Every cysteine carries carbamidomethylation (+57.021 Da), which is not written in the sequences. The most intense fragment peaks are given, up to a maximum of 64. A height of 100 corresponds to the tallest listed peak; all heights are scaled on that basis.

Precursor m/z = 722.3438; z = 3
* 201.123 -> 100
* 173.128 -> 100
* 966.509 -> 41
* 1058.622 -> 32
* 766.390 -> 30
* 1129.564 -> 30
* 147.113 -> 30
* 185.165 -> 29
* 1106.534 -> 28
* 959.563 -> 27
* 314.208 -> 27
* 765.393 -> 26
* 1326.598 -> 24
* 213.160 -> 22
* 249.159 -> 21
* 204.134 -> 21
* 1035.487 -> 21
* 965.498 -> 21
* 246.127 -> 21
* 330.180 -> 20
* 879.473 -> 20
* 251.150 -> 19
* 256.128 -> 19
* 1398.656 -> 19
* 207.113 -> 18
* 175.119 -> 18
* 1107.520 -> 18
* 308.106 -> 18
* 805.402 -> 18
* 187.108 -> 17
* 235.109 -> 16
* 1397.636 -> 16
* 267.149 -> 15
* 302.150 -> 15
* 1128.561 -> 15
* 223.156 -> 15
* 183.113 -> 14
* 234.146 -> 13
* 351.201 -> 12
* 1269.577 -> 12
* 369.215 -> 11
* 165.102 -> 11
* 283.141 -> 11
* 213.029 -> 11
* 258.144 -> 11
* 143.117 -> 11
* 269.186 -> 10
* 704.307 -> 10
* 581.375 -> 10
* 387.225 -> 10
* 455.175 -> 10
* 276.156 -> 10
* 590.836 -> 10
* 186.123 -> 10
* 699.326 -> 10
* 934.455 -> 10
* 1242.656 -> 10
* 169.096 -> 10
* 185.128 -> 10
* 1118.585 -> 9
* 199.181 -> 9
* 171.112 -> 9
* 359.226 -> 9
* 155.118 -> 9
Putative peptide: LSFFCLAGYATESGKQEEK (firm)
Formula: C96H145N23O32S; Theoretical neutral mass: 2164.0147 Da; Error: -2.4 ppm; Bonds covered: 10 of 18; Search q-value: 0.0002; Protein: Coagulation factor XIII B chain (F13b, B1H260); Measured neutral mass: 2164.010 Da; Stretches of unproven order: L1-S2, F3-L6, S13-E17
Peak labels:
ion	m/z
y1	147.11
y2	276.16
y7	805.40
y8	934.46
y9	1035.49
y10	1106.53
y11	1269.58
y12	1326.60
y13	1397.64
y13²⁺	699.33
b2	201.12
y2-H2O	258.14
b2-H2O	183.11
b3-H2O	330.18
a2	173.13
internal FFC	455.18

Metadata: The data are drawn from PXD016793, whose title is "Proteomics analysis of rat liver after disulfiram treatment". Sampled organism(s): Rattus norvegicus. Conditions of this sample: strain: Sprague-Dawley; material: liver; treatment: none (standard diet alone); dose: 0 mg/kg body weight; medium: standard diet; time: 12 weeks. enzyme=trypsin. For these measurements the instrument was Q Exactive and fragmentation was done by HCD.